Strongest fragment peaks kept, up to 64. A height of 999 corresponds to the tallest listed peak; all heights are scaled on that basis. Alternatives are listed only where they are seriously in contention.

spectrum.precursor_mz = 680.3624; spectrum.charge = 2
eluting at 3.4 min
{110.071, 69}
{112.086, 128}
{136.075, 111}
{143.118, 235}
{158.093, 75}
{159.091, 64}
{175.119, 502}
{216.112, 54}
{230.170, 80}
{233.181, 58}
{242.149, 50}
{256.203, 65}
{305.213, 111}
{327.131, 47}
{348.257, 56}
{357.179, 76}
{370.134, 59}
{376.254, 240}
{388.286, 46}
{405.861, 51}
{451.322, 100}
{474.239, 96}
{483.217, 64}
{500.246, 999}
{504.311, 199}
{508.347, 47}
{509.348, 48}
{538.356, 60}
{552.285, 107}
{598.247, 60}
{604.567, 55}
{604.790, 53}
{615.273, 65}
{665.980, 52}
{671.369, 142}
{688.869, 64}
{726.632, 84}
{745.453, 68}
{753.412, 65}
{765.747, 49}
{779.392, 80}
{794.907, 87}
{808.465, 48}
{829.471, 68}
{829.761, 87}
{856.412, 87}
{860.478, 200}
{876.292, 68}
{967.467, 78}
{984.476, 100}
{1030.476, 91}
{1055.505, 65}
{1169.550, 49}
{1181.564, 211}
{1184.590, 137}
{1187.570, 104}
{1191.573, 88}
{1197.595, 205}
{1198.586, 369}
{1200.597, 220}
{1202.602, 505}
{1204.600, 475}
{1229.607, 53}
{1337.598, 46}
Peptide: [TMTpro]-AQLQDLN[Ammonia-loss]DR - moderate
Neutral mass: 1358.710 Da
Fragment assignments:
112.086	imm(R-NH3)
158.093	y1-NH3
175.119	y1
305.213	intact tag
348.257	a1
357.179	internal LQD
370.134	y3-NH3
376.254	b1
483.217	y4-NH3
500.246	y4
504.311	b2
598.247	y5-NH3
615.273	y5
745.453	b4
856.412	y7
860.478	b5
984.476	y8

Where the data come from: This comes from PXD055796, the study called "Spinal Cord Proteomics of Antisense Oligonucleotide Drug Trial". This sample is of Homo sapiens origin. Post-mortem spinal cord tissue from C9orf72 ALS patients treated with the antisense oligonucleotide BIIB078, untreated C9orf72 ALS cases and controls was profiled by global proteomics to assess target engagement and proteome changes. Samples were TMT-multiplexed in two batches, each fractionated offline by high-pH reversed-phase chromatography. Experimental condition: run type: fraction series; material: spinal cord tissue; extract: high-pH reversed-phase peptide fraction; fraction: 55. Protein digestion was performed with trypsin. Instrument: Orbitrap Astral; fragmentation: HCD.